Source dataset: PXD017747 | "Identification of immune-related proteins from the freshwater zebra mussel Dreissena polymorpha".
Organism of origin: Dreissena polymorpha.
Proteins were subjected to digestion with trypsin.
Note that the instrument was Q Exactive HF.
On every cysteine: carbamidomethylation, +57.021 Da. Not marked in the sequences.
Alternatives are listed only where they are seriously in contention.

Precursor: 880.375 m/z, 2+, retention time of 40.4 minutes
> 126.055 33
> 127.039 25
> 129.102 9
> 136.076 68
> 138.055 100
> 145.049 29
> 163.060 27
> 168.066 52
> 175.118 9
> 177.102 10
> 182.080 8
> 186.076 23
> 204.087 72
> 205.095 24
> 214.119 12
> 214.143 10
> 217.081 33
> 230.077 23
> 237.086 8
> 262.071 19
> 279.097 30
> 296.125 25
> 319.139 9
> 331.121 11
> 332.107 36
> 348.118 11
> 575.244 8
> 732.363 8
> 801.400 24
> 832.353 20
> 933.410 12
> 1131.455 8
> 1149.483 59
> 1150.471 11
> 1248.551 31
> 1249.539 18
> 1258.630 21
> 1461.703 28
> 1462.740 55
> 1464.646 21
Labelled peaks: 136.076 -> imm Y, 177.102 -> a2, 182.080 -> y1, 205.095 -> b2, 279.097 -> y2-NH3, 296.125 -> y2, 319.139 -> b3, 575.244 -> b11²⁺, 832.353 -> b8, 933.410 -> b9, 1131.455 -> b11-H2O, 1149.483 -> b11, 1248.551 -> b12, 1249.539 -> y11-H2O, 1464.646 -> b14
Proposed sequence: FGNSSTTHTTDVTDNY (confidence 99%)
Theoretical neutral mass: 1758.7333 Da; Intensity explained: 34%; Backbone bonds with an ion: 8 of 15; Protein match: Enoyl reductase (ER) domain-containing protein (DPMN_012866, A0A9D4S1U4); Taxon: Dreissena polymorpha; Measured neutral mass: 1758.735 Da; Order not shown by the fragments: F1-G2, S4-H8, T10-D11, T13-D14